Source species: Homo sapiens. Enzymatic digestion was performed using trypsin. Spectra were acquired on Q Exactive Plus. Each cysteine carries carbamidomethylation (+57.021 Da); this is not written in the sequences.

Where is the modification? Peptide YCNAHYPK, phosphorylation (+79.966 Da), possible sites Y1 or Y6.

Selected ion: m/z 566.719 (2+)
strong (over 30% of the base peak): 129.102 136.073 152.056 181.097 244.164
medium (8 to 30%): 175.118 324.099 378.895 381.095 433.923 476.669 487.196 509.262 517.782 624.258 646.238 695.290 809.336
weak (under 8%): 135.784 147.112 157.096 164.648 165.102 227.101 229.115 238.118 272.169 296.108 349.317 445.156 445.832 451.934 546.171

The location is Y6: YCNAHY[Phospho]PK. Modification at Y6 explains y3 at 487.196, y5 at 695.290 and y6 at 809.336; modification at Y1 does not.

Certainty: 0.99
Matched peaks:
  147.11 y1
  244.16 y2
  487.20 y3
  624.26 y4
  695.29 y5
  809.34 y6
  324.10 b2
  646.24 b5
  129.10 y1-H2O
  476.67 y7-NH3(2+)
  296.11 a2
  381.10 HY[Phospho] internal
  136.07 Y immonium